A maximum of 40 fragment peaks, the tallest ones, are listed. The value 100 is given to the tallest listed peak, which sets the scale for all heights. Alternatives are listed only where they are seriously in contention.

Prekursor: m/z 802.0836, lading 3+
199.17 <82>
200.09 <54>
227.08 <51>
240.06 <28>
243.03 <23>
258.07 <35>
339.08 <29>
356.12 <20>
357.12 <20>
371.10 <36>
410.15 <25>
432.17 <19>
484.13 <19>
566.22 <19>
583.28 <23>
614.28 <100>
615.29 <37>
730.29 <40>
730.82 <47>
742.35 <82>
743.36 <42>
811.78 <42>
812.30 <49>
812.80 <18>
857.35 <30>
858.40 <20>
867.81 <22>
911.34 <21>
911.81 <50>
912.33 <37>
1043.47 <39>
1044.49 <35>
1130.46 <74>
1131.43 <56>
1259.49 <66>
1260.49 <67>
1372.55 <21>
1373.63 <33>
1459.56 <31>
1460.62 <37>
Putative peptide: ILEQVAQYSIESGEDKPVTAAR
Confidence in the match: 99%
Mods: none
Formula: C104H170N28O37
Precursor error: +0.3 ppm
Intensity explained: 64%
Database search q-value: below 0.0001
Source protein: DUF3155 domain-containing protein (Tery_3913, Q10XS9)
Position in protein: 18-39
Neutral mass: 2403.229 Da
Order not fixed by the main ion series: A6-Q7, G13-E14, P17-R22
Labelled peaks: 199.17 = a2 | 227.08 = b2 | 243.03 = b4(2+) | 339.08 = b3-17 | 356.12 = b3 | 484.13 = b4 | 566.22 = b5-17 or y11(2+) | 583.28 = b5 | 614.28 = y6 | 615.29 = y6 M+1 | 730.82 = y14(2+) | 742.35 = y7 | 743.36 = y7 M+1 | 812.30 = y15(2+) | 857.35 = y8 | 858.40 = y8 M+1 | 911.81 = y17(2+) | 1043.47 = y10 | 1130.46 = y11 | 1131.43 = y11 M+1 | 1259.49 = y12 | 1372.55 = y13 | 1459.56 = y14

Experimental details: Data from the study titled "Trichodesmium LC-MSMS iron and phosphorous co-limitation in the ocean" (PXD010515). Taxonomy: Trichodesmium erythraeum IMS101. The protein sample was treated with trypsin for digestion. Which instrument? Orbitrap Fusion. MS2 resolution: low (0.5 m/z tolerance).